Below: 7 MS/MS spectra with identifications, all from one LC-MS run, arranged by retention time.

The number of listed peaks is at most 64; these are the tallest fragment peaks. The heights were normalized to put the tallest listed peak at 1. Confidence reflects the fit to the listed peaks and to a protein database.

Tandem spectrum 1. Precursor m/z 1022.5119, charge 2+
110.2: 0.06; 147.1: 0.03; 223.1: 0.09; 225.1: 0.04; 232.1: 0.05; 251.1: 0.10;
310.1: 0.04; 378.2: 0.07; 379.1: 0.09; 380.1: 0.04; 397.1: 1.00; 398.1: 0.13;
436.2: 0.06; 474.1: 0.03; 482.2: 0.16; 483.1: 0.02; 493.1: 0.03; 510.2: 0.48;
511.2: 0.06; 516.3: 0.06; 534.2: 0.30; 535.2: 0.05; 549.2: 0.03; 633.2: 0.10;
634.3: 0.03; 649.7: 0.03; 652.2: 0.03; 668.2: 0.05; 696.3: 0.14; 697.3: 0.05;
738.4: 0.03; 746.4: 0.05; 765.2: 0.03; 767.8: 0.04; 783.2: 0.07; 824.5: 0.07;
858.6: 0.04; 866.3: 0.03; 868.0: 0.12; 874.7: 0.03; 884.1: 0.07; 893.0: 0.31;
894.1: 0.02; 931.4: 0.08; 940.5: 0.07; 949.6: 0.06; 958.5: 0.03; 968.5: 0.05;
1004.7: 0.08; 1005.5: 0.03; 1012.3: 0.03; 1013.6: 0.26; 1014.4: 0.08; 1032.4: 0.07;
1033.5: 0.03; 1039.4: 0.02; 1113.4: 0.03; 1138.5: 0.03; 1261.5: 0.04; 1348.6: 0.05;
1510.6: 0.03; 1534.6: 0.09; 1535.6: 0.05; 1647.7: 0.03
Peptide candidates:
- C[Carbamidomethyl]VHIWSTQTGQLVHSYK 90%
- C[Carbamidomethyl]VHIWSTQTGQLVSHYK 10%
These differ by one swap of neighbours.
Formula: C91H138N26O26S | Theoretical neutral mass: 2042.9996 Da | Share of listed intensity explained: 73% | Bond coverage: 11 of 16
Ion assignments under the best match:
y1 147.1
y2 310.1
y4 534.2
y5 633.2
y6 746.4
y8 931.4
y9 1032.4
y11 1261.5
y12 1348.6
y13 1534.6
y13^2+ 767.8
y15^2+ 893.0
b4 510.2
b5 696.3
b6 783.2
b8 1012.3
b9 1113.4
b11^2+ 649.7
b13 1510.6
b15^2+ 868.0
b4-NH3 493.1
b6-H2O 765.2
b7-H2O 866.3
a2 232.1
a4 482.2
a5 668.2
y3-H2O or b3-H2O 379.1
y3 or b3 397.1
prec-H2O^2+ 1013.6
b4 13C 511.2
y4 13C 535.2
y5 13C 634.3
b5 13C 697.3
y9 13C 1033.5
y13 13C 1535.6

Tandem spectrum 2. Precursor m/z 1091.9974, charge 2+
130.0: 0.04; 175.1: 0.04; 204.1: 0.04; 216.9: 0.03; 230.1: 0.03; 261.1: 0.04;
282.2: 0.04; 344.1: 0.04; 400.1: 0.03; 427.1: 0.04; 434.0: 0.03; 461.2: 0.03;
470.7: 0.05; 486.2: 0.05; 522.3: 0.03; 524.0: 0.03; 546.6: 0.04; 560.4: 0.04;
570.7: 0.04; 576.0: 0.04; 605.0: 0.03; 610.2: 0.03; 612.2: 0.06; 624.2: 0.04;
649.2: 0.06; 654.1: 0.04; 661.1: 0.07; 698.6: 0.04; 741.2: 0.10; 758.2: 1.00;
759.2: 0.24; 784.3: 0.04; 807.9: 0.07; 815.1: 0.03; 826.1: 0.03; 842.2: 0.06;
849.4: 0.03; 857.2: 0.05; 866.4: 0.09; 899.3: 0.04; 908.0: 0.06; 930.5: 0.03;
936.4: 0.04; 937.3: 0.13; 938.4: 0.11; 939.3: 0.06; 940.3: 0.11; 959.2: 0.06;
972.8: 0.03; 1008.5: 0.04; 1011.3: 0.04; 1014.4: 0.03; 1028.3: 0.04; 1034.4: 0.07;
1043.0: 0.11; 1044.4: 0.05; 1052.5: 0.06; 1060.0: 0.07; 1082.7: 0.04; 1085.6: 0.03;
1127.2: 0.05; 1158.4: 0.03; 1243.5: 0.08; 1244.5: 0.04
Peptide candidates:
- QQVMEHIAAGC[Carbamidomethyl]TVPPNSTDQ 90%
Formula: C89H143N27O33S2 | Theoretical neutral mass: 2181.9783 Da | Share of listed intensity explained: 43% | Bond coverage: 6 of 19
Ion assignments:
y6 661.1
y7 758.2
y8 857.2
y15^2+ 784.3
b7 866.4
b8 937.3
y7-NH3 741.2
y9-H2O 940.3
y11-NH3 1158.4
y7 13C 759.2

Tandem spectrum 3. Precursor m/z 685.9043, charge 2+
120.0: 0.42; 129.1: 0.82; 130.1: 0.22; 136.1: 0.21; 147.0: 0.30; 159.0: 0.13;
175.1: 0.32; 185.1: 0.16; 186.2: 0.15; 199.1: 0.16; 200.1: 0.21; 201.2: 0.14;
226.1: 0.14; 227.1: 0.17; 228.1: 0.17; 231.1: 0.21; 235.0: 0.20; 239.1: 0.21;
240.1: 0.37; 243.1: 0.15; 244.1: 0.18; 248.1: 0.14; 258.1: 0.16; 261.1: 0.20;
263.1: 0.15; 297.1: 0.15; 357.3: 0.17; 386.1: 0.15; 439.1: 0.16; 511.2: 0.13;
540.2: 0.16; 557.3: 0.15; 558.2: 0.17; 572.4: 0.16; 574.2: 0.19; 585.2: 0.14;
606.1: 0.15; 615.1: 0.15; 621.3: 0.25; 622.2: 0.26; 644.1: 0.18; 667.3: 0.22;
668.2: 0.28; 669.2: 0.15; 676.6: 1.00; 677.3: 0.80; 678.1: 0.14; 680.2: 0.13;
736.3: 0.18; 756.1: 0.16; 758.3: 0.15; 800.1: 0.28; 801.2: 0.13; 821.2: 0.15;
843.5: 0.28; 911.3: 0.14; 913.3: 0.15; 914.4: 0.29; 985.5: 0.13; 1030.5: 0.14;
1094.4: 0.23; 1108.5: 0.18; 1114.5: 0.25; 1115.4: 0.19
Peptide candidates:
- QKEAAGVISLLNK 99%
Formula: C60H107N17O19 | Theoretical neutral mass: 1369.7929 Da | Share of listed intensity explained: 37% | Bond coverage: 8 of 12
Ion assignments:
y1 147.0
y2 261.1
y5 574.2
y8 843.5
y9 914.4
y10 985.5
y11 1114.5
b3 386.1
b6 585.2
y1-H2O 129.1
y2-H2O 243.1
b2-H2O 239.1
b2-NH3 240.1
b4-H2O 439.1
b5-NH3 511.2
b7-NH3 667.3
prec-H2O^2+ 676.6
y11 13C 1115.4

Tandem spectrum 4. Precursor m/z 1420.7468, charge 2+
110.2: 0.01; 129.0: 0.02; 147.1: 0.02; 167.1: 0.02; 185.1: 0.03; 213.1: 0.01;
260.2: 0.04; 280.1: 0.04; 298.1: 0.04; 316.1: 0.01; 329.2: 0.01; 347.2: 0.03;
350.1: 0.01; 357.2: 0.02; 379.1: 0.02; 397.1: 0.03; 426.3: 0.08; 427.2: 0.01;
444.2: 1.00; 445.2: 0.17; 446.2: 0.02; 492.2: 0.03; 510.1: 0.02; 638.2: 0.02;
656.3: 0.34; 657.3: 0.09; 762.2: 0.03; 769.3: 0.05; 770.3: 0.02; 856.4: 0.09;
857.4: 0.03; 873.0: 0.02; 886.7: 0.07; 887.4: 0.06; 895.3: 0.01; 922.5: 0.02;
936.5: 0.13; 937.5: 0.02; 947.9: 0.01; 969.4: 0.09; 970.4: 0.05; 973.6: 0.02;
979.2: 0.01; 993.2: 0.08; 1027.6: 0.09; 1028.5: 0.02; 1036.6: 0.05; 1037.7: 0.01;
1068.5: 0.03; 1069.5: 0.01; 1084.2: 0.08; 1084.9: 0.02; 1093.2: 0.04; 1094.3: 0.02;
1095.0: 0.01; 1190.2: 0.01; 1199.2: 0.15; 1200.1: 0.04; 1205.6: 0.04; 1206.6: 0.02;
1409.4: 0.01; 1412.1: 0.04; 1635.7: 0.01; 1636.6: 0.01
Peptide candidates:
- GFGYVELENREDLIHVLSLPDPSIK 99%
Formula: C129H202N32O40 | Theoretical neutral mass: 2839.4756 Da | Share of listed intensity explained: 77% | Bond coverage: 10 of 24
Ion assignments:
y2 260.2
y3 347.2
y4 444.2
y6 656.3
y7 769.3
y8 856.4
y9 969.4
y10 1068.5
y11 1205.6
y17^2+ 973.6
b8 895.3
b14 1635.7
b16^2+ 936.5
b17^2+ 993.2
b18^2+ 1036.6
b19^2+ 1093.2
b21^2+ 1199.2
y1-H2O 129.0
y4-H2O 426.3
b18-H2O^2+ 1027.6
a4 397.1
y4 13C 445.2
y6 13C 657.3
y7 13C 770.3
y8 13C 857.4
y9 13C 970.4
y10 13C 1069.5
y11 13C 1206.6
b14 13C 1636.6

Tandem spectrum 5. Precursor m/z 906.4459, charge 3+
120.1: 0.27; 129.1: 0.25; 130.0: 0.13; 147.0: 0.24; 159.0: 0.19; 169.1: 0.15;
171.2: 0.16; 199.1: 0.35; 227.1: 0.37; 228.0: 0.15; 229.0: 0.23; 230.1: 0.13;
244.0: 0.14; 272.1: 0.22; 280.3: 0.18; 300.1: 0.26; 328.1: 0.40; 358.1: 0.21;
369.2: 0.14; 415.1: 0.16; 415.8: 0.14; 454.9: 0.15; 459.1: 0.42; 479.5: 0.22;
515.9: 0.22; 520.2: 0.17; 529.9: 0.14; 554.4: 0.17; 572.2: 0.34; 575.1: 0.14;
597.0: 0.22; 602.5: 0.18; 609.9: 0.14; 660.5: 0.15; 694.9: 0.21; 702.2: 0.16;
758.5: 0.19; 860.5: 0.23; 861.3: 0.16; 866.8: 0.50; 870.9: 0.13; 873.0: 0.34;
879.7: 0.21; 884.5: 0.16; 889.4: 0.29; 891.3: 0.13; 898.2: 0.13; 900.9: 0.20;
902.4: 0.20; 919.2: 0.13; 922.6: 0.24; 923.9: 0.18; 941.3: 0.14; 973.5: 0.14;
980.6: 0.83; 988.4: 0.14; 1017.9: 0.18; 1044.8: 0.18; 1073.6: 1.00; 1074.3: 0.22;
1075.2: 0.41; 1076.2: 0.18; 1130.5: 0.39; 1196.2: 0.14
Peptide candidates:
- TPEMLWLDDLDALESKLNEVEEK 99%
Formula: C119H189N27O43S | Theoretical neutral mass: 2716.3153 Da | Share of listed intensity explained: 40% | Bond coverage: 11 of 22
Ion assignments:
y1 147.0
y8 988.4
y12^2+ 694.9
y15^2+ 866.8
y16^2+ 923.9
y17^2+ 980.6
y18^2+ 1073.6
y19^2+ 1130.5
y22^3+ 873.0
b2 199.1
b3 328.1
b4 459.1
b5 572.2
y1-H2O 129.1
a3 300.1
W immonium 159.0

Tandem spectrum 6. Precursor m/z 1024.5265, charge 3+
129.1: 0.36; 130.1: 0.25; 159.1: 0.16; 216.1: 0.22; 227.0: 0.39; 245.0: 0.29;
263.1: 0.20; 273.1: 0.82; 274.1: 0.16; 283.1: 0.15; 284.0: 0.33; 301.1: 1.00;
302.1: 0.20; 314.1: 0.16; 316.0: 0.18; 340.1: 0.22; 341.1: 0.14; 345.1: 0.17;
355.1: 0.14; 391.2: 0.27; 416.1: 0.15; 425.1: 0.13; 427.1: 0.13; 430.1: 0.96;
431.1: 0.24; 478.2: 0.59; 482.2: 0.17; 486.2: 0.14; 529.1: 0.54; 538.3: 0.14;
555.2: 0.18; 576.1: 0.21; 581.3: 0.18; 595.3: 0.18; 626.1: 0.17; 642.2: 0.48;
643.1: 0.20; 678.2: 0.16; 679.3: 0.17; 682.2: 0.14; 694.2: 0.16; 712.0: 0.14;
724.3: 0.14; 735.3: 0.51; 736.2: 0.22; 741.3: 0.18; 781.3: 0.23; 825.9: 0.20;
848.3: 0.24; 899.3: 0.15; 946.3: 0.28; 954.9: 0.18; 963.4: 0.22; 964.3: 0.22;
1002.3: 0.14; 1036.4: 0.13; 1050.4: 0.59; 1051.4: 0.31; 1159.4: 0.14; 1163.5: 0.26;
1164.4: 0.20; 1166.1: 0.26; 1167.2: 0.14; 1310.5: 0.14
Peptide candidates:
- NWEVLVGSSHILSPEIFLSDLGSLSKED 99%
Formula: C138H215N33O46 | Theoretical neutral mass: 3070.5499 Da | Share of listed intensity explained: 65% | Bond coverage: 17 of 27
Ion assignments:
y2 263.1
y3 391.2
y4 478.2
y6 678.2
y7 735.3
y8 848.3
y9 963.4
y9^2+ 482.2
y10 1050.4
y11 1163.5
y12 1310.5
y15^2+ 825.9
y22^2+ 1166.1
b2 301.1
b3 430.1
b4 529.1
b5 642.2
b6 741.3
b10^2+ 555.2
b13^2+ 712.0
b17^2+ 954.9
y2-H2O 245.0
b2-H2O 283.1
b2-NH3 284.0
b6-NH3 724.3
b7-NH3 781.3
a2 273.1
W immonium 159.1
b3 13C 431.1
b5 13C 643.1
y7 13C 736.2
y10 13C 1051.4
y11 13C 1164.4

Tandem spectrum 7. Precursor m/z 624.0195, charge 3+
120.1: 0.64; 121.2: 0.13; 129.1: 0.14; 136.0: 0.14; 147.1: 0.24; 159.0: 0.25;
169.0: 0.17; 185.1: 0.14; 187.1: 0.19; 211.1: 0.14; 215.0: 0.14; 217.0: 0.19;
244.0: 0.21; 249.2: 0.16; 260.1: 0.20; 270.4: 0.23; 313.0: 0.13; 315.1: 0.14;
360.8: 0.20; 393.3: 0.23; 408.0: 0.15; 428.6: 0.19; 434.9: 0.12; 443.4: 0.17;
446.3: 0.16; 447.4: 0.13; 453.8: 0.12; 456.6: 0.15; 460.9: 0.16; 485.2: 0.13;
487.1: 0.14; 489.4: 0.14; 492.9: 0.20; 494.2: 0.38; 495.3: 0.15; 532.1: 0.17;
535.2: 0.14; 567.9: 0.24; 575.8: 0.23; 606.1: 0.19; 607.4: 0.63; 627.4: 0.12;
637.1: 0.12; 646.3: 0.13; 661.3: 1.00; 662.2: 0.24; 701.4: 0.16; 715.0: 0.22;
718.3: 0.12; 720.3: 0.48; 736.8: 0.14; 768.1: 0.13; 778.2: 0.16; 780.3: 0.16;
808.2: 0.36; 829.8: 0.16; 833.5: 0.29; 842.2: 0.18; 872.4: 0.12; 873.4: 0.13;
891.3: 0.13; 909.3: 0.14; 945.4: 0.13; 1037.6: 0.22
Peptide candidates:
- RFDLEFTQLLISFLK 99%
Formula: C90H140N20O23 | Theoretical neutral mass: 1869.0400 Da | Share of listed intensity explained: 44% | Bond coverage: 9 of 14
Ion assignments:
y1 147.1
y2 260.1
y4 494.2
y5 607.4
y6 720.3
y6^2+ 360.8
y7 833.5
y9^2+ 532.1
b5 661.3
b6 808.2
b7 909.3
b9^2+ 575.8
b7-H2O^2+ 446.3
a6 780.3
a1 or y1-H2O 129.1
F immonium 120.1
y4 13C 495.3
b5 13C 662.2

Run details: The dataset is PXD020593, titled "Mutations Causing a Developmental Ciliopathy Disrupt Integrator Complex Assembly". The study covers Drosophila melanogaster and Homo sapiens. The study identifies INTS13 germline variants in families with an oral-facial-digital ciliopathy and tests how they affect Integrator complex assembly. These runs are affinity pull-downs from nuclear extracts of S2 cells expressing tagged wild-type INTS13, the two patient-derived INTS13 variants, or INTS15, compared with control pull-downs, to identify co-purifying Integrator subunits. The sample: strain: S2. enzyme=trypsin. The instrument used was Orbitrap Fusion. MS2 resolution: low (0.5 m/z tolerance).